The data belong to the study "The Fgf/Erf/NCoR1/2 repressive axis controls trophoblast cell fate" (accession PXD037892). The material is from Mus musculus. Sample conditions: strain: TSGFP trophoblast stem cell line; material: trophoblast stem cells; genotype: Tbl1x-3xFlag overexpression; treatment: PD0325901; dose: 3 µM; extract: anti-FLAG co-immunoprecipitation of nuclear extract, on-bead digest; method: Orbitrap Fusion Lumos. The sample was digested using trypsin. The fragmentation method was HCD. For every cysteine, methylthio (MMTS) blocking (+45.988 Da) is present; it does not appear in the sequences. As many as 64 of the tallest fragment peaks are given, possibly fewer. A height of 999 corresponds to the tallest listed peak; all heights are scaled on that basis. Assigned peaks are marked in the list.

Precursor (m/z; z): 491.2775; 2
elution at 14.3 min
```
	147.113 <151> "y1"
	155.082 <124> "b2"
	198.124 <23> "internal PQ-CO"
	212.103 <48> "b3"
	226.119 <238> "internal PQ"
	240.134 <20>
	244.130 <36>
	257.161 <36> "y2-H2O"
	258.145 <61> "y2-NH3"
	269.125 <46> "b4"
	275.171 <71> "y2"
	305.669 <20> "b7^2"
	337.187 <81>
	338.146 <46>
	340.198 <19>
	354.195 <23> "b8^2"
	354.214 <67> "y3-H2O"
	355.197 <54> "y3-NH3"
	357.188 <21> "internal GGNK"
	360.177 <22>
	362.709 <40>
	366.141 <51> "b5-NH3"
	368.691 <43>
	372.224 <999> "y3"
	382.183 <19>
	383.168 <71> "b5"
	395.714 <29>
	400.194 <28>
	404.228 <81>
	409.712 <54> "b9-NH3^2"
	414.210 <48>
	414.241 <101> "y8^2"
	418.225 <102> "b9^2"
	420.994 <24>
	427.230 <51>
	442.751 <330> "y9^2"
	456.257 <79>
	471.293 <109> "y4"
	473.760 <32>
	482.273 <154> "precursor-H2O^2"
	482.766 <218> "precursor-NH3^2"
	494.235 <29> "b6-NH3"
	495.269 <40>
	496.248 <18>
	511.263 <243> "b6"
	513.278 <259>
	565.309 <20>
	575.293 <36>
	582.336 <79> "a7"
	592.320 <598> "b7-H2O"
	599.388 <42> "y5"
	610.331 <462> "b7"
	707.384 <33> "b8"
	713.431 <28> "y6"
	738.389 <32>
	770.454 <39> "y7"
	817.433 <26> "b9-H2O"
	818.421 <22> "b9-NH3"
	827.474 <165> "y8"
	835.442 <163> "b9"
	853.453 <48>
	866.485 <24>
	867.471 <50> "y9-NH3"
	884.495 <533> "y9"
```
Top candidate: PGGGNKVPQK
Assignment confidence: 0.99
Lower-ranked matches: -
PTMs: none
Elemental formula: C42H72N14O13
Error: +0.1 ppm
Bond coverage: 9 of 9
From protein: Nucleophosmin (Npm1, Q61937)
Measured neutral mass: 980.540 Da
Peptide ends: one end was not made by the enzyme
Order taken from the database: none